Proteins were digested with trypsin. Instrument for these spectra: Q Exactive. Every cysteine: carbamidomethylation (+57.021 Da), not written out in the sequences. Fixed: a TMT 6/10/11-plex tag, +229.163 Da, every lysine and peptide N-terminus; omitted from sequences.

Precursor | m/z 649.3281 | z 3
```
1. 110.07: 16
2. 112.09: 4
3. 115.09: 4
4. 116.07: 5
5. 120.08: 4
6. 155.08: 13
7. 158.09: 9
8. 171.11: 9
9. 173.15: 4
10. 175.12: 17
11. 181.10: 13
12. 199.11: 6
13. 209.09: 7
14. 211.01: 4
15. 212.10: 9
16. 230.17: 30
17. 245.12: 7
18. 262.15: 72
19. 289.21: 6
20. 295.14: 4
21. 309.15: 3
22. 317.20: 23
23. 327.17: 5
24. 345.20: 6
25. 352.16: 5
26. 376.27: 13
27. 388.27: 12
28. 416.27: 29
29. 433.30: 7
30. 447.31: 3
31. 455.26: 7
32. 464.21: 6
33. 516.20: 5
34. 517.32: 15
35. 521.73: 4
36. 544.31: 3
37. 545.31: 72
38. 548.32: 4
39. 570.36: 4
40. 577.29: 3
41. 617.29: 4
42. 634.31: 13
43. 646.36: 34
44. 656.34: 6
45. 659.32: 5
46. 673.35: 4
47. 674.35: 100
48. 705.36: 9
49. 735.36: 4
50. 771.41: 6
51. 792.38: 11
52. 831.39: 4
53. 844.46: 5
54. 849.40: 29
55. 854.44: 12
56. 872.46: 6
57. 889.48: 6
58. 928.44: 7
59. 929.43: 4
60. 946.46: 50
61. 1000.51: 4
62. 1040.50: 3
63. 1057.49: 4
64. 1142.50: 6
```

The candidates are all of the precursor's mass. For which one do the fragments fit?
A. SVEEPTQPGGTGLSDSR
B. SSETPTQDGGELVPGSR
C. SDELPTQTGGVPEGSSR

Best fit: A

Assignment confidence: 99%
Marked peaks:
  674.35 b4
  262.15 y2
  545.31 b3
  946.46 y10
  646.36 a4
  230.17 cleaved tag
  416.27 b2
  849.40 y9
  317.20 b1
  175.12 y1
  517.32 a3
  181.10 int(PT-H2O)
  634.31 y6
  155.08 int(PG)
  388.27 a2
  854.44 b6-H2O
  792.38 y8
  171.11 int(GL)
  158.09 y1-NH3
  212.10 int(PGG)
  928.44 y10-H2O
  245.12 y2-NH3
  872.46 b6
  656.34 b4-H2O
  289.21 a1
  464.21 y4
  199.11 int(PT)
  844.46 a6
  327.17 int(PTQ)
  831.39 y9-H2O
  735.36 y7
  929.43 y10-NH3
  1000.51 b7
  112.09 immonium R-NH3
  617.29 y6-NH3
  1057.49 y11-NH3
  309.15 int(PTQ-H2O)
  577.29 y5